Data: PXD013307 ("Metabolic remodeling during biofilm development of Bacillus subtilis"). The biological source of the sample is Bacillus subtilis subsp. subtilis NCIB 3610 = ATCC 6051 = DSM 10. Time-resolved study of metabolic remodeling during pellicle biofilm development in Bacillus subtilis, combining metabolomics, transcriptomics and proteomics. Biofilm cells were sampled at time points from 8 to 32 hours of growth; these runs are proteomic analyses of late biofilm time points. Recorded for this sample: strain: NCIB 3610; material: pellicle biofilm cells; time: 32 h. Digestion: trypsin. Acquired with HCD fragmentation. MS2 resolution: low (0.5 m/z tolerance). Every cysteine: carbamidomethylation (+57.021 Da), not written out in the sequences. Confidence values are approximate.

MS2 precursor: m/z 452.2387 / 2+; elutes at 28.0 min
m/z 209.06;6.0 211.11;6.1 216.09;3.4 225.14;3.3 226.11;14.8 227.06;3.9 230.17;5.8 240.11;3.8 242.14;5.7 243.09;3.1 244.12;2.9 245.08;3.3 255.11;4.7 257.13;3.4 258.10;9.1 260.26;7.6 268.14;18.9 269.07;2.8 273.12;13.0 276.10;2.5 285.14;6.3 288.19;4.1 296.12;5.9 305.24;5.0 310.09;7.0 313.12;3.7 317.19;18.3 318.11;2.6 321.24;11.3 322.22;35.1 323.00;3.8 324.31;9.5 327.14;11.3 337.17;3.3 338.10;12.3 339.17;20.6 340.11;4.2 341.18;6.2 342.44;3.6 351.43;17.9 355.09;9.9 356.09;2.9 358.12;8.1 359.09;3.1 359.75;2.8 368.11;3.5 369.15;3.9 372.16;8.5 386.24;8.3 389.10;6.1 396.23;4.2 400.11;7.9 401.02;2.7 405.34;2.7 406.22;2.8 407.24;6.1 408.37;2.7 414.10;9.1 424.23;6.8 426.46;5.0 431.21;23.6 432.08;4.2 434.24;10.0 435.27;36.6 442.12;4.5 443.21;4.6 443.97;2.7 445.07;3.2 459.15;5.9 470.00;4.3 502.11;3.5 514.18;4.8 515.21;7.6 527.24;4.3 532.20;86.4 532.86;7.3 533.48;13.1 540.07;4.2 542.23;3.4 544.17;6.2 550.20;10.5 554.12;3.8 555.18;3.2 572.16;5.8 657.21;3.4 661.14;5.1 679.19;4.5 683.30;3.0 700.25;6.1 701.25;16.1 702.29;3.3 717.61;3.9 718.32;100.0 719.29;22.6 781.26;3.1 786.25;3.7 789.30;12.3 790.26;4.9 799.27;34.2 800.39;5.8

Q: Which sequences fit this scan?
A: NAWTNGLK
Estimated confidence: near certain

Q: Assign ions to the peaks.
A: y3 at 317.19, y4 at 431.21, y5 at 532.20, y6 at 718.32, y7 at 789.30, b3 at 372.16, y2-H2O at 242.14, y5-NH3 at 515.21, b3-NH3 at 355.09, b3-NH3+i at 356.09, y4+i at 432.08, y6+i at 719.29, y7+i at 790.26

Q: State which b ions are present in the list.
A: b3.